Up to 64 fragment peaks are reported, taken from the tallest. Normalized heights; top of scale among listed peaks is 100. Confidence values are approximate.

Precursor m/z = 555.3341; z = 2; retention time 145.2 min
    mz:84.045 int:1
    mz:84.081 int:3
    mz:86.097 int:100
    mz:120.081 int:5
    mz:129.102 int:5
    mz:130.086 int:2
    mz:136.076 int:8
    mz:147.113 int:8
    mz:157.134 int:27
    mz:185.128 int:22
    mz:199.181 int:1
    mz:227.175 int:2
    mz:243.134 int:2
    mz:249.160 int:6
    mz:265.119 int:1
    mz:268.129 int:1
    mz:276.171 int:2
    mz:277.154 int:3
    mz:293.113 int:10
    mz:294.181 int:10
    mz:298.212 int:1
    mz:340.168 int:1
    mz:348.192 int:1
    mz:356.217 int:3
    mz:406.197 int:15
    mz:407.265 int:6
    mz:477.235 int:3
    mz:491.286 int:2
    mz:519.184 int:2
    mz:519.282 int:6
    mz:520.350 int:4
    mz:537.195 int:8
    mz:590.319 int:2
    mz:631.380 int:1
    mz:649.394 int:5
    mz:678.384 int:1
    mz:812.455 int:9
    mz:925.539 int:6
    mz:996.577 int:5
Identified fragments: {"147.113": "y1 +K", "294.181": "y2 +F", "407.265": "y3 +L", "520.350": "y4 +L", "649.394": "y5 +E", "812.455": "y6 +Y", "925.539": "y7 +I", "996.577": "y8 +A", "185.128": "b2 +IA", "298.212": "b3 +I", "590.319": "b5 +YE", "129.102": "y1-H2O", "130.086": "y1-NH3", "276.171": "y2-H2O", "277.154": "y2-NH3", "631.380": "y5-H2O", "157.134": "a2", "199.181": "LL-CO internal", "227.175": "LL internal", "243.134": "EL internal", "265.119": "YE-CO internal", "293.113": "YE internal", "348.192": "AIY internal", "356.217": "ELL internal", "406.197": "IYE internal", "477.235": "AIYE internal", "519.282": "IYEL internal", "84.045": "immonium E-H2O", "84.081": "immonium K-NH3", "86.097": "immonium L/I", "120.081": "immonium F", "136.076": "immonium Y"}
Assignment: IAIYELLFK [near certain, 99%]
Elemental formula: C56H88N10O13 | Theoretical neutral mass: 1108.6532 Da | Error: +0.4 ppm | Share of listed intensity explained: 93% | Cleavages seen: 8 of 8 | Protein: Small ribosomal subunit protein eS10 (RPS10, P46783) | Species: Homo sapiens | Neutral mass: 1108.654 Da

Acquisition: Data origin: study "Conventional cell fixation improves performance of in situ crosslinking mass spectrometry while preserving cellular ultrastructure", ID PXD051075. The study's record names Escherichia coli and Homo sapiens. The sample: strain: A549; material: cells; treatment: 4% formaldehyde fixation + 0.1% Triton X-100 permeabilization; dose: 1 mM labeling reagent; time: 30 min labeling; medium: Ham's F-12K with 10% FBS. Protease for the digest: trypsin. Acquisition details: instrument Orbitrap Eclipse, fragmentation HCD.